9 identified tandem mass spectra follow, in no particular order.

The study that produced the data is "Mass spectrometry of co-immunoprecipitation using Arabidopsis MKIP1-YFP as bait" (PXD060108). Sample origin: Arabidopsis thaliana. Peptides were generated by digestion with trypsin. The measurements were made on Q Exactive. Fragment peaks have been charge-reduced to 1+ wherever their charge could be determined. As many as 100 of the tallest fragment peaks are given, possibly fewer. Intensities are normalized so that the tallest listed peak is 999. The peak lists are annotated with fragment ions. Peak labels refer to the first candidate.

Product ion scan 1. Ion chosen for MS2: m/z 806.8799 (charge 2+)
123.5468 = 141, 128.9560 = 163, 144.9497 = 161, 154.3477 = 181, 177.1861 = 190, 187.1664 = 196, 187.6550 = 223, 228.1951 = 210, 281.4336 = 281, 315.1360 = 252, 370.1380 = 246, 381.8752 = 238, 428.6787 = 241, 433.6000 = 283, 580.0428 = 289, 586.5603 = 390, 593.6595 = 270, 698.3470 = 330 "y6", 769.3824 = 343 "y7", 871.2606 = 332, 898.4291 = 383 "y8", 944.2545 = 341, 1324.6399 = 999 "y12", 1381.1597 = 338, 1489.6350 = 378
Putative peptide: SSNPDTIEAM[Oxidation]FASVK, strong, 90%

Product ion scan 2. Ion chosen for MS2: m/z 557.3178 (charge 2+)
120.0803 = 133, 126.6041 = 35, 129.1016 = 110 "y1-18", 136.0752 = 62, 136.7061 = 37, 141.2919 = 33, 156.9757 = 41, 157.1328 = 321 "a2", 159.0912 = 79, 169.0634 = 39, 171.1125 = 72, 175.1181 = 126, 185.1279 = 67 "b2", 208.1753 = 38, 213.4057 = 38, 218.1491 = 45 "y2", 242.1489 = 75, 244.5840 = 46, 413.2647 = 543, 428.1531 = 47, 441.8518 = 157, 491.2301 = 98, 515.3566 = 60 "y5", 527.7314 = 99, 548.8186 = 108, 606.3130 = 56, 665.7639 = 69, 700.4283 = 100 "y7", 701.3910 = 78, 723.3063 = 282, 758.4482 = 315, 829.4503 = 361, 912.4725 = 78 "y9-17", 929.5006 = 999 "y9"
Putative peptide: AINDANALLAK, strong, 90%

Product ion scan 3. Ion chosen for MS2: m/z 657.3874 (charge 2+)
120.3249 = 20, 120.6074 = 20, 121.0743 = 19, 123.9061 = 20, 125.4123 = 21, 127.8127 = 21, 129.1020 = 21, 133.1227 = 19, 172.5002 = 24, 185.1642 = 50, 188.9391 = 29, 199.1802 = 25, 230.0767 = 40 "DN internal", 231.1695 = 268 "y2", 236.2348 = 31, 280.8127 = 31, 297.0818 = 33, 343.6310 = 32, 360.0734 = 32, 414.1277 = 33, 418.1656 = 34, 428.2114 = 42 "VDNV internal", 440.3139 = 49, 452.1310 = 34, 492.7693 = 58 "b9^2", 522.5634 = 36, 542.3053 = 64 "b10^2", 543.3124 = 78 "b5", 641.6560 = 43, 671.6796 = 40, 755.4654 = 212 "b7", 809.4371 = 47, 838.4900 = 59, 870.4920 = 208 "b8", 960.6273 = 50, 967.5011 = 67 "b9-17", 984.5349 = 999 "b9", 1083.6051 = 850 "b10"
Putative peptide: KITEALVDNVVL, strong, 90%

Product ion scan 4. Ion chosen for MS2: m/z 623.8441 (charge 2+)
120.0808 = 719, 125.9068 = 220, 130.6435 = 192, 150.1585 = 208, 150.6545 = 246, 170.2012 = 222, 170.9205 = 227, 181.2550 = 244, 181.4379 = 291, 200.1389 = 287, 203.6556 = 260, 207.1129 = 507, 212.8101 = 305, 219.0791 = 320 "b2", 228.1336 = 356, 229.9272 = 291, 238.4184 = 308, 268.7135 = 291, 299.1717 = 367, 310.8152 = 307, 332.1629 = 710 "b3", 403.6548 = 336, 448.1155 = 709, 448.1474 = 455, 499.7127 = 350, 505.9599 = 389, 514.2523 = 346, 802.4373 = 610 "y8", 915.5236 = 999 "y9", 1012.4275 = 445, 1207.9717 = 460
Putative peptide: M[Oxidation]ALLASSGKPQK, strong, 90%

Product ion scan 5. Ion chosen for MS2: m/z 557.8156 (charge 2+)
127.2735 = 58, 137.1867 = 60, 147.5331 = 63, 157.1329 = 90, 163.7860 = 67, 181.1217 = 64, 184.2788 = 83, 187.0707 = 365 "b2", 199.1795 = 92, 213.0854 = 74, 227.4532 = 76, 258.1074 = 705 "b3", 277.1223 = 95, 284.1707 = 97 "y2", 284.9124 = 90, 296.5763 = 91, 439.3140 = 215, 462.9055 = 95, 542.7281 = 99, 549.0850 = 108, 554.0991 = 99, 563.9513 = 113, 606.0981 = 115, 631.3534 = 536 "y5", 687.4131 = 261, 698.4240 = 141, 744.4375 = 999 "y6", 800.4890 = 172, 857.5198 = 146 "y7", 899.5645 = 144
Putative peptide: DAAIISFLHK, very strong, 99%

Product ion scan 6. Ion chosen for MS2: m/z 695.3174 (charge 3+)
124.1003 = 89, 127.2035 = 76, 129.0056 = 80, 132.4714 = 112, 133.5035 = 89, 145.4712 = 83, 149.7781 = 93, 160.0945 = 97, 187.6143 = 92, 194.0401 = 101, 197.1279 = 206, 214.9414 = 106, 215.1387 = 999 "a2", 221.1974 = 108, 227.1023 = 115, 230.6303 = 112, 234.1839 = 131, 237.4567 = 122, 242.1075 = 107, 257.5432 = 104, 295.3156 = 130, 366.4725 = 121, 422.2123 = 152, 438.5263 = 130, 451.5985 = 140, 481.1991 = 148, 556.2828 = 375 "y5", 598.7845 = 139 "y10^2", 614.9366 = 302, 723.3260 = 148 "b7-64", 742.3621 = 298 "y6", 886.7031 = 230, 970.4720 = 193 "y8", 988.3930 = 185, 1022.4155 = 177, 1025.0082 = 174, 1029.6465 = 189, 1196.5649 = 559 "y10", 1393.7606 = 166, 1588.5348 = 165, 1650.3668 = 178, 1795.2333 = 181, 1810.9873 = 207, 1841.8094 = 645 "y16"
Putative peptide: ELPDANM[Oxidation]TPEDLWANHSK, strong, 90%

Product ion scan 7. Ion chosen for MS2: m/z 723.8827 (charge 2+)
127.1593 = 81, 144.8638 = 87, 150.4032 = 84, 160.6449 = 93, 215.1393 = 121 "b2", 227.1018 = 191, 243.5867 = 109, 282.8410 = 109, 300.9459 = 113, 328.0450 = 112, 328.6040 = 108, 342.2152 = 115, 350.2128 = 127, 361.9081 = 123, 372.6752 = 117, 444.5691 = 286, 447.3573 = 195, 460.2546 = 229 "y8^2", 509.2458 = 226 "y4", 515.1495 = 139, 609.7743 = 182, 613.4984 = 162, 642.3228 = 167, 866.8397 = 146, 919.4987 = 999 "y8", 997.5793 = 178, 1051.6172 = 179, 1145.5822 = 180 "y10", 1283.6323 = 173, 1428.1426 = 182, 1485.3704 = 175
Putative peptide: TLSPEPVTIYGNR, strong, 90%

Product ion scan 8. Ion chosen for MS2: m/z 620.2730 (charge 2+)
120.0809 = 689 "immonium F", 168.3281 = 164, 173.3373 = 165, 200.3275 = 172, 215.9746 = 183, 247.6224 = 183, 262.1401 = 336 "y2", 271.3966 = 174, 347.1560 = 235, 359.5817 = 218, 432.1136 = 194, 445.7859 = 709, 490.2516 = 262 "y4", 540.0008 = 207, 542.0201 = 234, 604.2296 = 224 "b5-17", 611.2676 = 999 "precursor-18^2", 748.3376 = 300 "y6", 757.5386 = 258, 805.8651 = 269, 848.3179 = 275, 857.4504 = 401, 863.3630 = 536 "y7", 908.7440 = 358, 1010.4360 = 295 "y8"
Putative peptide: QTFDEEDLDK, very strong, 99%

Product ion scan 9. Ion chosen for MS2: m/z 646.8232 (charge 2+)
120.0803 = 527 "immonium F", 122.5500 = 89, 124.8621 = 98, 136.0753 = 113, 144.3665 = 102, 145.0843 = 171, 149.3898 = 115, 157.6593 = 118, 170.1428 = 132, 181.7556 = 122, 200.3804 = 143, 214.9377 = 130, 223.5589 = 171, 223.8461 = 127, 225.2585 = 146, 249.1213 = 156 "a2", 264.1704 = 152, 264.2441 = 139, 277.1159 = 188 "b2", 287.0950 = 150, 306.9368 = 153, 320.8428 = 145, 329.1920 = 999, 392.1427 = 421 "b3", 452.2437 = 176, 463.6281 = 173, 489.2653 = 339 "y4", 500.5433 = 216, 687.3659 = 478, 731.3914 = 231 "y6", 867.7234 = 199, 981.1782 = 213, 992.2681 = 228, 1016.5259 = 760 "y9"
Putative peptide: FEDVAIEVENK, strong, 90%